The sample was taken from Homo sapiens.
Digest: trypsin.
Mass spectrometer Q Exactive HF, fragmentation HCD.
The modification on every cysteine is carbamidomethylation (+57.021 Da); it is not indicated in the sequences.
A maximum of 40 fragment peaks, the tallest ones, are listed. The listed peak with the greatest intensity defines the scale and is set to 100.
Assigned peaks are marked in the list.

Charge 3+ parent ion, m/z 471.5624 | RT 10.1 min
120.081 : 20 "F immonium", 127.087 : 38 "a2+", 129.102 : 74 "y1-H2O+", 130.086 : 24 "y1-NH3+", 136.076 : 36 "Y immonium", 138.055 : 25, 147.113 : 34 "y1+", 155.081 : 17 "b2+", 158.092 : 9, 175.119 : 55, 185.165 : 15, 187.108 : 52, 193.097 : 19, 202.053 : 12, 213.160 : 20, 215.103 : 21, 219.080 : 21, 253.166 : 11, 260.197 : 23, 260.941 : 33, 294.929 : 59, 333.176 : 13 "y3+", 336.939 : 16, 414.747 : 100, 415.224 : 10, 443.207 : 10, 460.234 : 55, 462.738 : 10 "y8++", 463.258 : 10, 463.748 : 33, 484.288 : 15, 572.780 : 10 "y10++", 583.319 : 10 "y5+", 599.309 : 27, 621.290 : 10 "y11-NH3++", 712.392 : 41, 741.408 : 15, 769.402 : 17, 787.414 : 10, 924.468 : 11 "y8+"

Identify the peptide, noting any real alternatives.
- GPNGYGFHLHGEK 99%